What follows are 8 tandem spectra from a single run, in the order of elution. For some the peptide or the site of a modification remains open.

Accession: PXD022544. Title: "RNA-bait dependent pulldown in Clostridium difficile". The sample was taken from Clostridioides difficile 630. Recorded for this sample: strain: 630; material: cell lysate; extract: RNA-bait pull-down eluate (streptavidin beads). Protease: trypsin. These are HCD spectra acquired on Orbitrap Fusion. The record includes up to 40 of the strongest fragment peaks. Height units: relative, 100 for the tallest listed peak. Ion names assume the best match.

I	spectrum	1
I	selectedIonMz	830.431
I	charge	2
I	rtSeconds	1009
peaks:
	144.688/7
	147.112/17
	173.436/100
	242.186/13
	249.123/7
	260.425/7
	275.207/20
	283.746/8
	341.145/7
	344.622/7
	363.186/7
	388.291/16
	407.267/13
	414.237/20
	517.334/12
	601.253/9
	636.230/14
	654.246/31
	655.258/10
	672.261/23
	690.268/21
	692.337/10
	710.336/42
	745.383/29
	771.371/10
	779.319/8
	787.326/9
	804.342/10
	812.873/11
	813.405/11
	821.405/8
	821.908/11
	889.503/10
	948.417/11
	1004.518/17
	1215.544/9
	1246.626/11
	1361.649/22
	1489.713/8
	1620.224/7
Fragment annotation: y13^2 = 745.383; y12 = 1361.649; y2 = 275.207; b4 = 414.237; y1 = 147.112; y9 = 1004.518; y3 = 388.291; y4 = 517.334; y11 = 1246.626; precursor-17^2 = 821.908; b7 = 771.371; y8 = 889.503
Peptide: AVKDNQDATAEELKK
Confidence: confident
Matched intensity: 31%
Taxon: Clostridioides difficile

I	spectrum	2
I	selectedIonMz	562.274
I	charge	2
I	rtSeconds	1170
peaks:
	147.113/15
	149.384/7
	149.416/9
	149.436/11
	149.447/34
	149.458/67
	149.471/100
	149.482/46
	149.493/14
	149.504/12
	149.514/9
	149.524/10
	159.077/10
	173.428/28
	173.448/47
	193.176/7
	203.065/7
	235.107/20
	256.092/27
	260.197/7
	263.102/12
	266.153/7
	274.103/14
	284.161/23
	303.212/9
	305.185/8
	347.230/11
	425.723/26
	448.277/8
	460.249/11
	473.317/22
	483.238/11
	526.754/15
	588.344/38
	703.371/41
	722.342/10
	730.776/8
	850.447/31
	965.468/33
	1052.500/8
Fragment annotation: y6 = 703.371; y5 = 588.344; y8 = 965.468; y7 = 850.447; b3-18 = 256.092; y7^2 = 425.723; y4 = 473.317; y1 = 147.113; y9^2 = 526.754; b3 = 274.103; y8^2 = 483.238; b2 = 159.077; y2 = 303.212; y9 = 1052.500
Peptide: ASDFDDAVRK
Confidence: confident
Matched intensity: 36%
Taxon: Clostridioides difficile

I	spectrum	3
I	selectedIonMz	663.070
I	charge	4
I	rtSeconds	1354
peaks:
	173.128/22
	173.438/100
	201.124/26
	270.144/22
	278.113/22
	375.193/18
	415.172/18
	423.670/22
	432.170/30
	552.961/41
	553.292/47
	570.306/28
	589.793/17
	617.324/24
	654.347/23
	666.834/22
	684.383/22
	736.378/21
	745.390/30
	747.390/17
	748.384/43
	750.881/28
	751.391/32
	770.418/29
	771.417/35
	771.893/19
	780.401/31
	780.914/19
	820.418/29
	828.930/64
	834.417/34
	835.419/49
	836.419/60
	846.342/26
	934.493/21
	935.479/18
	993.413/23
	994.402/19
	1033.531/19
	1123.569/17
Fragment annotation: y16^2 = 828.930; y16^3 M+1 = 553.292; y16^3 = 552.961; y15^2 = 780.401; b3 = 432.170; y16-17^2 = 820.418; y11^2 = 570.306; b6 = 846.342; b7 = 993.413; y13-18^2 = 654.347; b6^2 = 423.670; y14-17^2 = 736.378; y15-17^2 = 771.893; int HYN = 415.172
Peptide: YMHHYNFPAYSVGEARPSRGPGR
Confidence: tentative

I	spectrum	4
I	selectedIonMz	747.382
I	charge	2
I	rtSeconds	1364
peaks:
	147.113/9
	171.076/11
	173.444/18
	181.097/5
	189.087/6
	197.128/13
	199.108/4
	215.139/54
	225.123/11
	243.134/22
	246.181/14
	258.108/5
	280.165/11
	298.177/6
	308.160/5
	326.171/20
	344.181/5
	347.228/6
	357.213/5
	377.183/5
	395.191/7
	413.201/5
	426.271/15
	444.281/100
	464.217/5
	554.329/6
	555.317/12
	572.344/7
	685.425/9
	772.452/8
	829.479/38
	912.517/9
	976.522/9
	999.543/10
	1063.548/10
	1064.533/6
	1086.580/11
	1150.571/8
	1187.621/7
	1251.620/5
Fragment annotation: y4 = 444.281; a2 = 215.139; y8 = 829.479; b2 = 243.134; b3-18 = 326.171; y4-18 = 426.271; y2 = 246.181; y5-17 = 555.317; b2-18 = 225.123; int TS-18 = 171.076; int PTV-18 = 280.165; y11-64 = 1086.580; y10 = 1063.548; y10-64 = 999.543; y9 = 976.522; y1 = 147.113; y6 = 685.425; y9-64 = 912.517; y7 = 772.452; y11 = 1150.571; y12-64 = 1187.621; y5 = 572.344; y3 = 347.228; int TS = 189.087; int PTV = 298.177; y5-18 = 554.329; int PT-18 = 181.097; b3 = 344.181; y12 = 1251.620; b4-18 = 413.201; int PT = 199.108
Peptide: ELTSSM(ox)GSLQPTVK
Confidence: confident
Matched intensity: 87%
Taxon: Clostridioides difficile

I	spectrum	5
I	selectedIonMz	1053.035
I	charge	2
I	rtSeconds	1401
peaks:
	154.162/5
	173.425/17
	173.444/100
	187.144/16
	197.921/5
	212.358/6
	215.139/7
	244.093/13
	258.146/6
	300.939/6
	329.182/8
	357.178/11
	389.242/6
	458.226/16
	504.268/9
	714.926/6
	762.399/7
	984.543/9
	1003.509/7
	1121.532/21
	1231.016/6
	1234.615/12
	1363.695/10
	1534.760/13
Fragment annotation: y10 = 1121.532; b4 = 458.226; a2 = 187.144; y14 = 1534.760; y11 = 1234.615; int LNE = 357.178; y4 = 504.268; b9 = 984.543; b3 = 329.182; b2 = 215.139; y2-18 = 258.146; y3 = 389.242
Peptide: TLNELGDKISSGEKEDIEK
Confidence: fairly confident
Matched intensity: 42%
Taxon: Clostridioides difficile

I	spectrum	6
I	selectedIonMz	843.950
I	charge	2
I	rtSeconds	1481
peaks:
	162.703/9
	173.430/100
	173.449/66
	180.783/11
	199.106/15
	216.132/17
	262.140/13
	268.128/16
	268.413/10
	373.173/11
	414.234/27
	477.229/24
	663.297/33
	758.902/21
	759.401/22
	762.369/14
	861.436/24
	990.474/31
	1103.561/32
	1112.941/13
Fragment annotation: y6 = 663.297; y10 = 1103.561; y9 = 990.474; int PTSK = 414.234; y8 = 861.436; y4 = 477.229; y14^2 M+1 = 759.401; y14^2 = 758.902; y7 = 762.369; y2 = 262.140; y3-17 = 373.173
Peptide: GLPTSKLEVVGESQDK
Confidence: confident
Matched intensity: 49%
Taxon: Clostridioides difficile

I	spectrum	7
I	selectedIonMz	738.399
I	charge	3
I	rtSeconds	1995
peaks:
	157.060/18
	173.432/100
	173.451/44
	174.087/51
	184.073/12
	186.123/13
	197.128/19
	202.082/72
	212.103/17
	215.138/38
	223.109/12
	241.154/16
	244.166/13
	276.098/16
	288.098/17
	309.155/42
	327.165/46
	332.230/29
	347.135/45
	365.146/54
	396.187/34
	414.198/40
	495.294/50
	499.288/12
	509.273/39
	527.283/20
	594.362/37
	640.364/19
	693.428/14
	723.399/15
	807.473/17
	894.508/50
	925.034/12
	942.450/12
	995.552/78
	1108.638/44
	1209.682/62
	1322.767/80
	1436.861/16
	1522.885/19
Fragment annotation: y12 = 1322.767; y9 = 995.552; b2 = 202.082; y11 = 1209.682; b3 = 365.146; a2 = 174.087; y4 = 495.294; y8 = 894.508; int PTQ = 327.165; b3-18 = 347.135; y10 = 1108.638; int PTQ-18 = 309.155; int PTQS = 414.198; int LT = 215.138; y5 = 594.362; y3 = 332.230; int PTQSI = 527.283; int LT-18 = 197.128; y14 = 1522.885; int PTQSIL = 640.364; y7 = 807.473; y6 = 693.428; int GK = 186.123; y17^2 = 925.034; b2-18 = 184.073
Peptide: NSYPTQSILTITSNVVYGKK
Confidence: confident
Matched intensity: 72%
Taxon: Clostridioides difficile

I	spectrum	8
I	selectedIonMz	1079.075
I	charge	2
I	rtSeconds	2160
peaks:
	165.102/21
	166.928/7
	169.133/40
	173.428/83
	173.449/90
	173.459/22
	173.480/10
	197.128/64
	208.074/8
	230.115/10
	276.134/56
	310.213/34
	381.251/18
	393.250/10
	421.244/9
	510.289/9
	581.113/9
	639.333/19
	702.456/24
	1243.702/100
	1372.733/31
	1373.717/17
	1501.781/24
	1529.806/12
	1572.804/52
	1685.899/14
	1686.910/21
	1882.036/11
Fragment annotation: y11 = 1243.702; b2 = 276.134; y14 = 1572.804; int PVI = 310.213; y12 = 1372.733; y6 = 702.456; y13 = 1501.781; y15 M+1 = 1686.910; int PVIAEE = 639.333; int PVIA = 381.251; y15 = 1685.899; y17 = 1882.036
Peptide: FQPVIAEEPTVEDTISILR
Confidence: fairly confident
Matched intensity: 49%
Taxon: Clostridioides difficile